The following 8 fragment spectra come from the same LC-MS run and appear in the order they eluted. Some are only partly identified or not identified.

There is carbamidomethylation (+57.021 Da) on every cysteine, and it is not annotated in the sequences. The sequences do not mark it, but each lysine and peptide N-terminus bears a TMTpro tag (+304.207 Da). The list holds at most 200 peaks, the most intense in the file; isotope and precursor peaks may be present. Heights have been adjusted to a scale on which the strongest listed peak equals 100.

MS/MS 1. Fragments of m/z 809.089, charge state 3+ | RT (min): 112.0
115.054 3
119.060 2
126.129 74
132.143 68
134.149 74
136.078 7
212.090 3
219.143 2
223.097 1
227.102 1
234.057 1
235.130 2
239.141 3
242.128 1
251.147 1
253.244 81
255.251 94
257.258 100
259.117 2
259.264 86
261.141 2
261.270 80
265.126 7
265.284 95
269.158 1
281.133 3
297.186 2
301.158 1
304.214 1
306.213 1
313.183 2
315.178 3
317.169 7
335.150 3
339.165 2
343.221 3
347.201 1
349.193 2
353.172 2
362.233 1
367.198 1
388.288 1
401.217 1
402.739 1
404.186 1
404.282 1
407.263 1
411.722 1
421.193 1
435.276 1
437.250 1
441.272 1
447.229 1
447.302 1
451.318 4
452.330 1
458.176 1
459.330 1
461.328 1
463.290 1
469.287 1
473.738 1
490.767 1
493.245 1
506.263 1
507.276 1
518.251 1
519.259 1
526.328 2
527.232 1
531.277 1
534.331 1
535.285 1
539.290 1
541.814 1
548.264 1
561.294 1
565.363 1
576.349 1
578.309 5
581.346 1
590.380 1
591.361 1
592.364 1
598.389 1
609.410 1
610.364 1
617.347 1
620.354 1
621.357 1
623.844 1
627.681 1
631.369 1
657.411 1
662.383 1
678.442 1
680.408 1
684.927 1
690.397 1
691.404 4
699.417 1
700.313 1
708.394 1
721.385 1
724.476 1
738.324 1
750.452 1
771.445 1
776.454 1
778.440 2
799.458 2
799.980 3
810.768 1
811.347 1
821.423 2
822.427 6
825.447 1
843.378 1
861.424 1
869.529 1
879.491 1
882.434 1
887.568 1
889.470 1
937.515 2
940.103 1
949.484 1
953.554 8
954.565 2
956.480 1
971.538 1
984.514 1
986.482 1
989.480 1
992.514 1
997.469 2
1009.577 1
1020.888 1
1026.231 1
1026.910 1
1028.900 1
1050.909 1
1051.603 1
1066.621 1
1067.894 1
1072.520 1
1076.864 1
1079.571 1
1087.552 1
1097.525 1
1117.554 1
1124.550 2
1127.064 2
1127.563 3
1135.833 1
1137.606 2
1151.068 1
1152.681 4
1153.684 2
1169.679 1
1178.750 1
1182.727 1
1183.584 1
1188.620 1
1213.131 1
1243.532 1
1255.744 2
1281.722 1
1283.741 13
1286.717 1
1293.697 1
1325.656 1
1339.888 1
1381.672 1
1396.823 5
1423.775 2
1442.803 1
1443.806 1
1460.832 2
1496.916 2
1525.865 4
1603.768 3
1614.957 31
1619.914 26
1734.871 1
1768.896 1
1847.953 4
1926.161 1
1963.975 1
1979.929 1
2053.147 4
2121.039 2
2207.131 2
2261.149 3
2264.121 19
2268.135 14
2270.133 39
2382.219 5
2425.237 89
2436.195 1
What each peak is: y1 451.318, y2^2 304.214, y11 1734.871, y12 1847.953, b1 362.233, b2 463.290, b3 578.309, b4 691.404, b5 822.427, parent^2 1213.131, parent 2425.237, immonium Y 136.078, tag reporter 126.129, tag reporter 132.143, tag reporter 134.149
What it could be:
  GTDIMYTGTIDCWRK | 90%

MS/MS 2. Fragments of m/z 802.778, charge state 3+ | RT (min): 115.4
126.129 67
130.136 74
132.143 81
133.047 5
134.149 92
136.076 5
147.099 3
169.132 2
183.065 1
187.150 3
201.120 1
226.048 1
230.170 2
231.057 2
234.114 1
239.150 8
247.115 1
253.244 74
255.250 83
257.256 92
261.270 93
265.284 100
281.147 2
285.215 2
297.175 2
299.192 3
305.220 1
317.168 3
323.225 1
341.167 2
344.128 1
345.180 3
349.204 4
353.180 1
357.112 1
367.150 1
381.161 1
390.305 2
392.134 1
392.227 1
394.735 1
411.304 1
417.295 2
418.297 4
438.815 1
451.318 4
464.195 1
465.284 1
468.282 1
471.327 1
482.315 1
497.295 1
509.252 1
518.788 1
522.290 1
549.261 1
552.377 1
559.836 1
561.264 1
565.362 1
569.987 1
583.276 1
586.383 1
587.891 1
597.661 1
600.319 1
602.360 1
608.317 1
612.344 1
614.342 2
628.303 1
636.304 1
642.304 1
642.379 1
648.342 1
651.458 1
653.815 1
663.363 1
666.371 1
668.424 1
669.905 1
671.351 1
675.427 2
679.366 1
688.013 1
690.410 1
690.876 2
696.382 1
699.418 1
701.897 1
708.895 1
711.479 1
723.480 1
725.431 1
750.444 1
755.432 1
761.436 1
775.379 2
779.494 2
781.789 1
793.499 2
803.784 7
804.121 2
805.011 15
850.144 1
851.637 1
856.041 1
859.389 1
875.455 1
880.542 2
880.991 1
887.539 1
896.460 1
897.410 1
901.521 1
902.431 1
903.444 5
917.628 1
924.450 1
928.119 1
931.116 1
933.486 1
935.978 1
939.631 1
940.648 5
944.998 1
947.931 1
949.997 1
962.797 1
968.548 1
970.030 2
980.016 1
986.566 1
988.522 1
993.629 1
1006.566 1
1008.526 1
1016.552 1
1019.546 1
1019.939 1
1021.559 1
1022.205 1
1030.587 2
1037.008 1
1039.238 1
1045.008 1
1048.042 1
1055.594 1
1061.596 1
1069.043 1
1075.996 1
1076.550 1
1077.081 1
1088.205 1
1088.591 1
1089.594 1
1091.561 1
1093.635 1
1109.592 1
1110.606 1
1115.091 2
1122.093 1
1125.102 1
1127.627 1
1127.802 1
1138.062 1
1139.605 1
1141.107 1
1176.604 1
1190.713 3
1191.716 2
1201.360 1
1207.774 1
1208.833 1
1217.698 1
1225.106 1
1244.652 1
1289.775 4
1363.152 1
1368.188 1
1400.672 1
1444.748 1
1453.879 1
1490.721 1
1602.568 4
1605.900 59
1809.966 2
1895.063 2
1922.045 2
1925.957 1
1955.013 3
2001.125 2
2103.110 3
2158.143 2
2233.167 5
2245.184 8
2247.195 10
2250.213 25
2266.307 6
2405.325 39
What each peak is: y1 451.318, y3 940.648, y6 1289.775, y11^2 970.030, b1 468.282, b2 628.303, b3 775.379, b4 903.444, y11-NH3 1922.045, a2 600.319, immonium Y 136.076, tag reporter 126.129, tag reporter 130.136, tag reporter 132.143, tag reporter 134.149
What it could be:
  YCFQITSFDGKK | 90%

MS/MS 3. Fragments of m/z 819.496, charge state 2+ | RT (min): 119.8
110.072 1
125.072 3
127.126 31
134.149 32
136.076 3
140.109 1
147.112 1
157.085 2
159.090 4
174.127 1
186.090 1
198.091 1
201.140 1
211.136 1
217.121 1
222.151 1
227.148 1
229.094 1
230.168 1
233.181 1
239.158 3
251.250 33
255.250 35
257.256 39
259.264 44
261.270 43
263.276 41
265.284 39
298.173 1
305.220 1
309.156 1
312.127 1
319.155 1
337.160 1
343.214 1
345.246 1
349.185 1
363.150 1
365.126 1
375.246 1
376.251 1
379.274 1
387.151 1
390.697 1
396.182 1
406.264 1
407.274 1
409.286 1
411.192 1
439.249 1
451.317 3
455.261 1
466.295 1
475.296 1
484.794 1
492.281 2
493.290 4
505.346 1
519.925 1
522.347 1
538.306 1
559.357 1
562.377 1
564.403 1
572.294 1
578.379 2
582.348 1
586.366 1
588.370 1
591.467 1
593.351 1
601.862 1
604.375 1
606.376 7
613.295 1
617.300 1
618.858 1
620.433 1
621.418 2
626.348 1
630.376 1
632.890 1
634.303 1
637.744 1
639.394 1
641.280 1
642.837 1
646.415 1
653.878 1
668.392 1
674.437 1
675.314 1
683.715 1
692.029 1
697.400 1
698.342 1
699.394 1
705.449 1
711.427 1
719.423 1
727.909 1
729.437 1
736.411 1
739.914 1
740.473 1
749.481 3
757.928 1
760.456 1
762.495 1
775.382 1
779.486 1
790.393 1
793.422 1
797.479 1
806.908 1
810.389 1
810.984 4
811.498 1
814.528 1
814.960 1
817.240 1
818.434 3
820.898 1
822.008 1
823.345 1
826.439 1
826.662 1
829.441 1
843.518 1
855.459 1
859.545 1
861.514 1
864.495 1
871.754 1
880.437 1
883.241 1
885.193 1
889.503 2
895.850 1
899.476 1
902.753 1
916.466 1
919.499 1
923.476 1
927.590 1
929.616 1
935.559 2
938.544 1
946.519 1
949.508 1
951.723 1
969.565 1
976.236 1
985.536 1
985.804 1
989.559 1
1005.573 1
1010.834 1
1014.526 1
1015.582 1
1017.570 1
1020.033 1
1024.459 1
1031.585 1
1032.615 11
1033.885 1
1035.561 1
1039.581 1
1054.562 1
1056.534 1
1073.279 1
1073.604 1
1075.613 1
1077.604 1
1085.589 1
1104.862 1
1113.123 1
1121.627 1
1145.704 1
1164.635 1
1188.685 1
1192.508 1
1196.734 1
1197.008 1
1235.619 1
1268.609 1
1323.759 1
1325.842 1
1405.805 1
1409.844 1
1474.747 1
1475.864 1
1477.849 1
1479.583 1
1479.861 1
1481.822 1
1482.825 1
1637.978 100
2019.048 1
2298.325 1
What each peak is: y1 451.317, y2 564.403, y3 621.418, y4 749.481, y4^2 375.246, y5 935.559, y6 1032.615, y7 1145.704, b1 406.264, b2 493.290, b3 606.376, b5 889.503, b6 1017.570, y6-NH3 1015.582, b3-H2O 588.370, a3 578.379, a5 861.514, parent-NH3^2 810.984, parent 1637.978, immonium W 159.090, tag reporter 127.126, tag reporter 134.149
What it could be:
  TSLPWQGLK | 90%

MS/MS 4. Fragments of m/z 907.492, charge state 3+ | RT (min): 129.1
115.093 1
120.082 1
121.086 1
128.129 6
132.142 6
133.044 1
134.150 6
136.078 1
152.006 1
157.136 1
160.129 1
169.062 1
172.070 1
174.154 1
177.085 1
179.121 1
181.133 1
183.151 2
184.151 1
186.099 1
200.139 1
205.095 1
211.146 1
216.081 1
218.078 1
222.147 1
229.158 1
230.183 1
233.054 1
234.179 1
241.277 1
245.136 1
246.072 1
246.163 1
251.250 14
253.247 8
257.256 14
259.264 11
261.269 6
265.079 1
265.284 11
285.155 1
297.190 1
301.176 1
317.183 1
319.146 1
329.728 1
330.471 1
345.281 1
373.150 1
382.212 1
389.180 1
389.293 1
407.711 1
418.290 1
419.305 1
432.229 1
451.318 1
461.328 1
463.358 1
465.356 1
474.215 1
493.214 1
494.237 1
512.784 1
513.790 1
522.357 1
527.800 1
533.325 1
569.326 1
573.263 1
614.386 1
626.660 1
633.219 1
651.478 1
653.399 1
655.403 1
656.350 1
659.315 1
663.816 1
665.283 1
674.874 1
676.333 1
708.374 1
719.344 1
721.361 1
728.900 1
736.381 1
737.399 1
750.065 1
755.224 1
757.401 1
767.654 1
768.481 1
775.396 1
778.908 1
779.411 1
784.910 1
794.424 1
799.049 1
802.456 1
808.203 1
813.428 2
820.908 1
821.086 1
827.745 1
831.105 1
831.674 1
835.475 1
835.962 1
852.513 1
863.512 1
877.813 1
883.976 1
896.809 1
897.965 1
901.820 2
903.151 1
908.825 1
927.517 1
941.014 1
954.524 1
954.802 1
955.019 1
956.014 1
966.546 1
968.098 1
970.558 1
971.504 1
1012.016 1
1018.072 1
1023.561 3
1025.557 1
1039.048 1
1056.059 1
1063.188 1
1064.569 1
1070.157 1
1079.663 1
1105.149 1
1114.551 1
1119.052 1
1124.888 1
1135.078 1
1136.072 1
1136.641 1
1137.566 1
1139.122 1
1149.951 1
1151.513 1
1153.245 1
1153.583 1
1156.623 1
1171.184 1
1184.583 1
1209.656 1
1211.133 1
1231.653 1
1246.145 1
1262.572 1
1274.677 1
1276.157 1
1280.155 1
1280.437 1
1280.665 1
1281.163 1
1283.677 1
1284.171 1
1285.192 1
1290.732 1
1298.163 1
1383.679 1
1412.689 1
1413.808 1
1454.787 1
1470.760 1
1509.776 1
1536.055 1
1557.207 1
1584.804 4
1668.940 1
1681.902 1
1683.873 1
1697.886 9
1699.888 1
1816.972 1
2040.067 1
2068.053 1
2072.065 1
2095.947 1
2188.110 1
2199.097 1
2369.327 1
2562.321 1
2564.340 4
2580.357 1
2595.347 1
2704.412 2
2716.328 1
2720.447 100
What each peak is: y1 451.318, y2 522.357, y3 653.399, y4 813.428, y6 1023.561, y7 1136.641, y10 1454.787, y16 2188.110, b2 533.325, b7 1209.656, b10 1470.760, b11 1584.804, b12 1697.886, b13^2 897.965, b14^2 954.524, b15 2068.053, b16 2199.097, b6-NH3 1064.569, a15 2040.067, parent 2720.447, immonium F 120.082, immonium C(cam) 133.044, tag reporter 128.129, tag reporter 132.142, tag reporter 134.150, immonium F M+1 121.086, b14^2 M+1 955.019
What it could be:
  IDRYTQQGFGNLPICMAK | 90%

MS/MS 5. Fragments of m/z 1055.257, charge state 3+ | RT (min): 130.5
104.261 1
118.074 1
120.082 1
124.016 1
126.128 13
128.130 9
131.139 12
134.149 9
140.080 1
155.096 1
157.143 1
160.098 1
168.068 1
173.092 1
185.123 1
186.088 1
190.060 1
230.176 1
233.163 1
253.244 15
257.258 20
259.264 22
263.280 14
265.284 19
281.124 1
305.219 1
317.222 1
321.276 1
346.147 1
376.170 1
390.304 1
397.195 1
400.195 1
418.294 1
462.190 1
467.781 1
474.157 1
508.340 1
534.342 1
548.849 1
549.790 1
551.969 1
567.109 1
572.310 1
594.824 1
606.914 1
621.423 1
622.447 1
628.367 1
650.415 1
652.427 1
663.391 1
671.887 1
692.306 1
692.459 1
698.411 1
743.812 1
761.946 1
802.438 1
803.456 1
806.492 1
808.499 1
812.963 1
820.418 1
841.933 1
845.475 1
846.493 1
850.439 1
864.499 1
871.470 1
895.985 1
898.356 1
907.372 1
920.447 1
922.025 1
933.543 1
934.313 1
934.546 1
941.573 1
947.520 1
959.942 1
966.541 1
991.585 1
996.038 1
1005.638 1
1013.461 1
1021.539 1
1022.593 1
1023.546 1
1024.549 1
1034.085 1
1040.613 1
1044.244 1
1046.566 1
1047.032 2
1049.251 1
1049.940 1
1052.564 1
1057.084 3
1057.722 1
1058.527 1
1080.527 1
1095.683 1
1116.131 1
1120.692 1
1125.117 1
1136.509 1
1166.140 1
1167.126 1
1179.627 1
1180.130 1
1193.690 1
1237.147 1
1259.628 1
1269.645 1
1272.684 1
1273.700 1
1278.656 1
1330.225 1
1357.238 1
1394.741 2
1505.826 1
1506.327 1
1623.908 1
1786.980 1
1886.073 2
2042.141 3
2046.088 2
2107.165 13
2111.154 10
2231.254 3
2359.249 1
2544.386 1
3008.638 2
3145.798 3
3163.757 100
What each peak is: y2 508.340, y3 621.423, y4 692.459, y5 806.492, y6^2 467.781, y20^2 1330.225, b1 418.294, b4 663.391, b5 1095.683, b10^2 761.946, b11 1623.908, b12 1786.980, b13 1886.073, b14 2046.088, b14^2 1023.546, b17^2 1179.627, b21^2 1357.238, b10-NH3 1505.826, b11-H2O^2 803.456, a1 390.304, parent-H2O^3 1049.251, parent 3163.757, tag reporter 126.128, tag reporter 128.130, tag reporter 131.139, tag reporter 134.149, b17^2 M+1 1180.130
What it could be:
  ISSAKPSDAGTYVCLAQNALGK | 60%

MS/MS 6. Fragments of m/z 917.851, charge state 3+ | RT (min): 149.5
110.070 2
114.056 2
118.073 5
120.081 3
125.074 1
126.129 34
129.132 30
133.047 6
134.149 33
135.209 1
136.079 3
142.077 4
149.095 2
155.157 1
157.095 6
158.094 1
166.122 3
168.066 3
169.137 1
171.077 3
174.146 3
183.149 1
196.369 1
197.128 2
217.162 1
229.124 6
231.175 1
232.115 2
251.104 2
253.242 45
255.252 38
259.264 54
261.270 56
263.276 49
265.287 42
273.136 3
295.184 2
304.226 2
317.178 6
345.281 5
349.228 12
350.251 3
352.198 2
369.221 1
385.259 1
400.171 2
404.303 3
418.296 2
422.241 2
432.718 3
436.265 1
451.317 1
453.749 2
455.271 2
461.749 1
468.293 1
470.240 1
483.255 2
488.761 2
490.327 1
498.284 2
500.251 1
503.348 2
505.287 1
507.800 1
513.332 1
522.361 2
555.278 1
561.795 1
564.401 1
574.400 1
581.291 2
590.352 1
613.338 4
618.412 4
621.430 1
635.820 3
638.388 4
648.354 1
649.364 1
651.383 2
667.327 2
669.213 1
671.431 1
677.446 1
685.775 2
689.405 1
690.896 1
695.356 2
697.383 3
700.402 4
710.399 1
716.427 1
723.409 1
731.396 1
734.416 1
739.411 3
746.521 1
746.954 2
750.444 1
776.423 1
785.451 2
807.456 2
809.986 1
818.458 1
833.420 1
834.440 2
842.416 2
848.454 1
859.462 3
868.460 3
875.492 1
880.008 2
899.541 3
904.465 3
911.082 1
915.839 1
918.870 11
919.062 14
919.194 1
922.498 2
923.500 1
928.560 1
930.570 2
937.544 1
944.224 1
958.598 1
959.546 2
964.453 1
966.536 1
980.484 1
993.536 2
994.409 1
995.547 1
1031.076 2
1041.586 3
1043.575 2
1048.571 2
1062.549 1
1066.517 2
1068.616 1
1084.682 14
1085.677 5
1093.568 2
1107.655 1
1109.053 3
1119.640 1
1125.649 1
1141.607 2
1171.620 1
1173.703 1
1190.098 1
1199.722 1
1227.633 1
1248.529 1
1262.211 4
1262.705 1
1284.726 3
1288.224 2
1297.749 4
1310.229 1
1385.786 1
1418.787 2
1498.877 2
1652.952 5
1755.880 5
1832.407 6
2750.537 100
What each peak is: y3 369.221, y4 468.293, y7 1084.682, y8 1199.722, y9 1385.786, y10 1498.877, y12^2 880.008, b2 503.348, b4 734.416, b6 922.498, b7 993.536, y1-NH3 158.094, y3-NH3 352.198, immonium F 120.081, tag reporter 126.129, tag reporter 129.132, tag reporter 134.149, b6 M+1 923.500, y7 M+1 1085.677
What it could be:
  VVACTSAFLLWDPSKVPPR | 90%

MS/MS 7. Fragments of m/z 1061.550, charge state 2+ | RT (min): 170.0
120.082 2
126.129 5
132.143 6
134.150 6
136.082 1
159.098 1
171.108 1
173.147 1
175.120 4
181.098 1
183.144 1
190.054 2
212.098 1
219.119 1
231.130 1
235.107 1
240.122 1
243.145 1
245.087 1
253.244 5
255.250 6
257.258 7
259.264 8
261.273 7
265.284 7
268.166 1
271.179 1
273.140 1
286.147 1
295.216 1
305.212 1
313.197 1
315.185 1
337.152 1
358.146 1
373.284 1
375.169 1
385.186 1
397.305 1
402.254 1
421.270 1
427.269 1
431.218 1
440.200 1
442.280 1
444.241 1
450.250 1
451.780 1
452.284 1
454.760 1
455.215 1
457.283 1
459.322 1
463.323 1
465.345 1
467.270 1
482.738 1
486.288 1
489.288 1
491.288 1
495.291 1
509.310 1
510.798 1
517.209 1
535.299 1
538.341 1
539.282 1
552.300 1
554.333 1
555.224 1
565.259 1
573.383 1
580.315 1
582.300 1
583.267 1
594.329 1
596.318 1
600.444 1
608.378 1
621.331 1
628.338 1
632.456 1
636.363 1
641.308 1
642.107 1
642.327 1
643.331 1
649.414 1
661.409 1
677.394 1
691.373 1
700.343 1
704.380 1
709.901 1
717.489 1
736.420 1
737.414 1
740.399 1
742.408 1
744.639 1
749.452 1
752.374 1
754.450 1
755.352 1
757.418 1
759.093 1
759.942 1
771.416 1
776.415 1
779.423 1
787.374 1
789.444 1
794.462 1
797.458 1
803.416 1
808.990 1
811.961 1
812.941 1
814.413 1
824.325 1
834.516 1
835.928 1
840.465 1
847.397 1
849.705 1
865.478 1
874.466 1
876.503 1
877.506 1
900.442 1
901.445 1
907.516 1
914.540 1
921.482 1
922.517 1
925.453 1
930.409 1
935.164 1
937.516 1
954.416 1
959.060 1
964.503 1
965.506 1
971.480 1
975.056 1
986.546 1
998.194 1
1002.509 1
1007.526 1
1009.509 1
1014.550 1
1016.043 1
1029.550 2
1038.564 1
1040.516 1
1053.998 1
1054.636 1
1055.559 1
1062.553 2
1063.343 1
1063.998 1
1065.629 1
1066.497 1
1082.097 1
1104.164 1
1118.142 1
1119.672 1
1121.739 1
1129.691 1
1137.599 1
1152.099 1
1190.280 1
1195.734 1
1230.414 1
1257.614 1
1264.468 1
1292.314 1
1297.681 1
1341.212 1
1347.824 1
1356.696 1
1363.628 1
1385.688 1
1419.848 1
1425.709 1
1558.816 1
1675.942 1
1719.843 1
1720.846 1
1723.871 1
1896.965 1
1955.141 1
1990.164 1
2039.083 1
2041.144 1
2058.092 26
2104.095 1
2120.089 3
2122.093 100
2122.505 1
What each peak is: y1 175.120, y6 740.399, y11 1257.614, y12 1385.688, y15^2 835.928, b1 452.284, b2 509.310, b3 608.378, b4 737.414, b5 865.478, y2-NH3 271.179, y8-CH4SO 922.517, b2-H2O 491.288, parent-CH4SO^2 1029.550, parent 2122.093, immonium F 120.082, whole tag 305.212, tag reporter 126.129, tag reporter 132.143, tag reporter 134.150
What it could be:
  FGVEQGVDM[+15.9949]VFASFIR | 60%

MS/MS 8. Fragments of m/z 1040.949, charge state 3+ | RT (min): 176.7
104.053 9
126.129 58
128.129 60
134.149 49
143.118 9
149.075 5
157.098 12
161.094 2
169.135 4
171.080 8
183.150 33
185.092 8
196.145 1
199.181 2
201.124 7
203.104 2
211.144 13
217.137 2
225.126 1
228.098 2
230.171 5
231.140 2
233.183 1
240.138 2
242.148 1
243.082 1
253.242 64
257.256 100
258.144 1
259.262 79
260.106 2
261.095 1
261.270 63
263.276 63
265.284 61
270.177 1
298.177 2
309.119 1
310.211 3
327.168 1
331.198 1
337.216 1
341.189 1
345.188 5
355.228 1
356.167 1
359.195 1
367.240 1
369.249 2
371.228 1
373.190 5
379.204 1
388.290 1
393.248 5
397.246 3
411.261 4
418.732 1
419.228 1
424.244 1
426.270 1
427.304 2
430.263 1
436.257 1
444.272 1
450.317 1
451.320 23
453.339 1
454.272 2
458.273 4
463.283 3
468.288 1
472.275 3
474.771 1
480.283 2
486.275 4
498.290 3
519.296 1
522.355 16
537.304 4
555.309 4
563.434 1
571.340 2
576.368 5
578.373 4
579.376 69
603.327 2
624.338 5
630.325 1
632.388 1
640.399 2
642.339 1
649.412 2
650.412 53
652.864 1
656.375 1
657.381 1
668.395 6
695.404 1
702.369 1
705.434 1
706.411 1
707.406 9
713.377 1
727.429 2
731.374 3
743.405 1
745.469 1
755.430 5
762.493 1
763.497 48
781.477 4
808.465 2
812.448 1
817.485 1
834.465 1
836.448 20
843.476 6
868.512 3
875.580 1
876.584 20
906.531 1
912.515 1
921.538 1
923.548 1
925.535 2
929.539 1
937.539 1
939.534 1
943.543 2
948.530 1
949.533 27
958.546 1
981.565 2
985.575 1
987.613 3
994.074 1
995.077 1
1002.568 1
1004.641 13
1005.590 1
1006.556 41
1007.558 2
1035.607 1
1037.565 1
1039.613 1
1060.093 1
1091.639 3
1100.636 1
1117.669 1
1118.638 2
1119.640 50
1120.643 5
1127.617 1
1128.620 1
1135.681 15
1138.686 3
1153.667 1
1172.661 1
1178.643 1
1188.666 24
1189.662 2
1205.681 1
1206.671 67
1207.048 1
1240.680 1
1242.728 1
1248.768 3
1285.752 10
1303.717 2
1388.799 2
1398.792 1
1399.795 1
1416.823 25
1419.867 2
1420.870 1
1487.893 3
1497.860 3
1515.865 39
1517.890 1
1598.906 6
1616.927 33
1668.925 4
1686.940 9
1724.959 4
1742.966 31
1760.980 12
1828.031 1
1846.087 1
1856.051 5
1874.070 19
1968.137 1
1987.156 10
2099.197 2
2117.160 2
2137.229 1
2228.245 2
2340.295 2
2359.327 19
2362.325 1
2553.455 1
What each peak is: b5 836.448, b6 949.533, b7 1006.556, b13 1987.156, b13^2 994.074, b15 2228.245, b21^2 1416.823, y10-NH3 1117.669, y21-NH3^2 1285.752, a6 921.538, tag reporter 126.129, tag reporter 128.129, tag reporter 134.149, b7 M+1 1007.558
What it could be:
  QTTSNLGHLNKPSIQALIHGLNR | 50%
  PKPPAAEGGSQGKPFQRSVIR via the M+1 peak | 10%
Further peaks fit a co-eluting peptide: GTLMELGISPIVTSGLIMQLLAGAK/3 at m/z 1041.28, with y1 451.320, b2 463.283, b3 576.368, y6 876.584, b8 1119.640, y9 1248.768, b13 1616.927, b15 1760.980, b16 1874.070

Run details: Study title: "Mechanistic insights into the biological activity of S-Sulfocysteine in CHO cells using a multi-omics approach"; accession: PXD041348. This one is from Cricetulus griseus. Conditions of this sample: run type: fraction series; strain: CHO-K1 GS; material: cells; extract: tryptic peptides, high pH reversed-phase fraction; fraction: fraction 4. The digest was prepared with trypsin. The instrument in this experiment was timsTOF Pro.